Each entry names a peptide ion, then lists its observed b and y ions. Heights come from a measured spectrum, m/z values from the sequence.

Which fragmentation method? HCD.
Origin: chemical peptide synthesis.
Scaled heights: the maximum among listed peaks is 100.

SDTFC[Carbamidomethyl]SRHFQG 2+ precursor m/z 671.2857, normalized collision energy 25
204.098 17 y2
496.206 28 b8++
519.732 22 y8++
569.740 33 b9++
570.256 100 y9++
633.770 77 b10++
731.358 25 y6
854.346 19 b7
891.389 40 y7
991.405 24 b8
1138.474 18 b9

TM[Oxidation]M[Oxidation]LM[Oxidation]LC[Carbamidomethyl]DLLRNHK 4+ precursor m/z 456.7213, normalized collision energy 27
147.113 13 y1
249.090 9 b2
284.172 1 y2
334.204 1 y5++
352.519 5 y8+++
390.213 3 y9+++
390.746 12 y6++
396.126 19 b3
398.215 2 y3
448.259 31 y7++
509.210 67 b4
525.932 2 y12+++
528.274 91 y8++
574.943 2 y13+++
584.816 100 y9++
656.245 23 b5
658.334 10 y10++
667.400 3 y5
714.876 2 y11++
769.329 3 b6
780.484 3 y6
895.511 3 y7

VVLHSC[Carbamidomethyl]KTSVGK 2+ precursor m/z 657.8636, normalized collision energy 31
147.113 15 y1
199.144 32 b2
204.134 34 y2
303.203 9 y3
433.724 8 y8++
449.287 8 b4
491.282 9 y5
502.253 61 y9++
536.319 8 b5
558.795 100 y10++
608.329 24 y11++
866.440 58 y8
1003.499 41 y9
1111.593 11 b10
1116.583 20 y10

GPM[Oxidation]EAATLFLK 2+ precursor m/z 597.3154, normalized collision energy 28
147.113 31 y1
155.081 27 b2
260.197 29 y2
302.117 18 b3
407.265 31 y3
431.159 29 b4
502.197 26 b5
520.278 21 y9++
520.349 14 y4
568.805 88 y10++
573.234 13 b6
621.397 37 y5
674.281 4 b7
692.434 89 y6
763.471 87 y7
787.365 9 b8
892.514 100 y8
934.434 9 b9
1039.549 55 y9
1047.518 6 b10

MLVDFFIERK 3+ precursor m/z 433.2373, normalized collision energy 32
147.113 63 y1
245.132 29 b2
303.214 23 y2
420.242 31 y6++
432.257 45 y3
477.756 27 y7++
545.341 100 y4
692.409 77 y5
839.477 63 y6
954.504 98 y7
1053.573 21 y8

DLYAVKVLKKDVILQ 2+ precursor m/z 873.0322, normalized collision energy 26
147.076 13 y1
229.118 4 b2
260.160 19 y2
373.245 3 y3
392.182 12 b3
463.219 22 b4
472.313 1 y4
562.287 10 b5
579.866 1 b10++
587.340 1 y5
592.392 2 y10++
637.379 1 b11++
641.926 2 y11++
677.445 5 y12++
686.914 11 b12++
690.382 1 b6
715.435 6 y6
743.456 51 b13++
758.977 6 y13++
789.451 11 b7
799.998 100 b14++
815.519 5 y14++
843.530 7 y7
902.535 7 b8
956.614 7 y8
1030.630 2 b9
1055.682 8 y9
1158.724 2 b10
1183.777 8 y10
1273.751 1 b11
1282.846 2 y11
1353.883 1 y12
1372.820 3 b12
1485.904 1 b13

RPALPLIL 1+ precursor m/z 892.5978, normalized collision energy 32
245.186 15 y2
254.161 59 b2
325.198 18 b3
438.282 65 b4
455.323 60 y4
648.419 28 b6
761.503 100 b7

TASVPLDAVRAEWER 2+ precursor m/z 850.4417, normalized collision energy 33
173.092 14 b2
175.119 39 y1
260.124 29 b3
304.162 2 y2
359.193 3 b4
490.241 22 y3
508.767 100 y8++
566.281 3 y9++
619.283 3 y4
671.349 37 y11++
684.356 3 b7
690.321 10 y5
720.883 6 y12++
764.399 9 y13++
799.918 2 y14++
846.422 1 y6
1010.563 3 b10
1016.527 7 y8
1131.554 1 y9
1210.643 12 b12
1341.691 10 y11
1525.765 10 b14

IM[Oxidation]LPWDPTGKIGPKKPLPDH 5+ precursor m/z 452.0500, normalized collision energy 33
156.077 100 y1
184.582 2 y3++
261.127 56 b2
271.104 13 y2
289.650 12 y5++
330.191 1 y9+++
353.698 5 y6++
368.156 74 y3
374.211 36 b3
429.591 3 y12+++
463.273 10 y13+++
466.272 3 y8++
471.264 6 b4
481.241 7 y4
494.782 9 y9++
495.624 22 y14+++
533.967 2 y15+++
551.324 11 y10++
578.293 28 y5
578.297 28 b10++
628.344 2 y17+++
630.362 1 b17+++
643.883 13 y12++
657.343 3 b5
694.406 17 y13++
706.388 5 y6
742.933 2 y14++
772.370 1 b6
834.483 3 y7
931.536 3 y8
988.557 5 y9
1101.641 2 y10

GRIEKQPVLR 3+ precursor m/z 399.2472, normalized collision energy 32
175.119 16 y1
214.130 10 b2
242.666 15 y4++
288.203 14 y2
292.679 2 b5++
327.214 4 b3
356.709 19 b6++
387.271 16 y3
456.257 30 b4
484.324 100 y4
584.352 40 b5
612.383 3 y5
712.410 5 b6

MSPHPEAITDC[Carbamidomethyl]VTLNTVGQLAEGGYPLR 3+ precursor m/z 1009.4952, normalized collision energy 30
175.119 12 y1
385.256 40 y3
453.191 14 b4
540.245 3 b10++
548.319 7 y4
605.341 10 y5
620.260 3 b11++
662.362 38 y6
720.318 13 b13++
750.324 4 b7
791.405 31 y7
862.442 54 y8
964.456 9 b9
975.526 27 y9
1079.483 16 b10
1103.584 16 y10
1160.606 100 y11
1239.513 14 b11
1259.674 24 y12
1338.582 15 b12
1360.722 14 y13
1439.629 4 b13
1474.765 17 y14

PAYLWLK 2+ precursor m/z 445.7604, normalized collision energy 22
147.113 25 y1
169.097 60 b2
260.197 10 y2
332.160 15 b3
361.715 1 y5++
397.234 1 y6++
445.245 15 b4
559.360 17 y4
631.324 16 b5
722.424 100 y5
744.408 11 b6
793.461 73 y6